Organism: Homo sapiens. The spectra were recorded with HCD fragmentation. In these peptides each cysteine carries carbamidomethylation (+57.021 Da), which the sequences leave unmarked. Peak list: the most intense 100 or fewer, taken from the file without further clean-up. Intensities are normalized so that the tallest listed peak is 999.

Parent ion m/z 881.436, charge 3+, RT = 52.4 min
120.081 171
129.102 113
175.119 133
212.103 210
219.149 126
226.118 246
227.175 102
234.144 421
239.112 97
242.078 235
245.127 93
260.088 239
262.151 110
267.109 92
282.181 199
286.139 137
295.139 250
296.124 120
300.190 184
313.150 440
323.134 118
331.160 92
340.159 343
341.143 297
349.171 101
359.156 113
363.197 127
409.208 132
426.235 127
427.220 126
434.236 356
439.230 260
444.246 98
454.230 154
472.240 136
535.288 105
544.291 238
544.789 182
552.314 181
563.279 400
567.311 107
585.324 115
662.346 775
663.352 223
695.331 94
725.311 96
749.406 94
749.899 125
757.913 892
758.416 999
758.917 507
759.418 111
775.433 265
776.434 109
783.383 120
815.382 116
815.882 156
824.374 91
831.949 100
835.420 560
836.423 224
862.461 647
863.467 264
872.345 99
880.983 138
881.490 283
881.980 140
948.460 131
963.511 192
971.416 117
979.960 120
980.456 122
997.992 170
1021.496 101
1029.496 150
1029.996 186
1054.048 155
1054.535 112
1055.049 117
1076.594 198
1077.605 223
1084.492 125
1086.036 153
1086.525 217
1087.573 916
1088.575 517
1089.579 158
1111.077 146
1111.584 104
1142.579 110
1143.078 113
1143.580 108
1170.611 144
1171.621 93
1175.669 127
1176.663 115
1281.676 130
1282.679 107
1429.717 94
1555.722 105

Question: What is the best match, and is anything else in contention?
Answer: GDSVLLVDLTHEEM(ox)PQSIVEATSR
Match confidence: very strong, 99%

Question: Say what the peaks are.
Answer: 175.119: y(1), 226.118: int PQ, 227.175: int LL, 239.112: int TH, 242.078: b(3)-H2O, 245.127: y(2)-NH3, 260.088: b(3), 262.151: y(2), 267.109: int HE, 282.181: int SVL-H2O, 295.139: int PQS-H2O, 300.190: int SVL, 313.150: int PQS, 331.160: a(4), 341.143: b(4)-H2O, 359.156: b(4), 363.197: y(3), 426.235: int PQSI, 434.236: y(4), 444.246: a(5), 454.230: b(5)-H2O, 472.240: b(5), 535.288: y(10)-H2O 2+, 544.291: y(10) 2+, 544.789: y(10) 2+ M+1, 563.279: y(5), 567.311: b(6)-H2O, 585.324: b(6), 662.346: y(6), 663.352: y(6) M+1, 775.433: y(7), 776.434: y(7) M+1, 783.383: y(14)-CH4SO 2+, 815.382: y(14) 2+, 815.882: y(14) 2+ M+1, 862.461: y(8), 863.467: y(8) M+1, 979.960: y(17) 2+, 980.456: y(17) 2+ M+1, 1029.496: y(18) 2+, 1029.996: y(18) 2+ M+1, 1086.036: y(19) 2+, 1087.573: y(10), 1088.575: y(10) M+1, 1089.579: y(10) M+2, 1142.579: y(20) 2+, 1143.078: y(20) 2+ M+1, 1143.580: y(20) 2+ M+2, 1170.611: y(11)-CH4SO, 1171.621: y(11)-CH4SO M+1, 1555.722: b(14)
Another precursor seems to contribute: VFPNQVLKPFLEDSK (2+, m/z 880.98): 234.144: y(2), 349.171: y(3), 835.420: y(7), 963.511: y(8), 1076.594: y(9), 1175.669: y(10)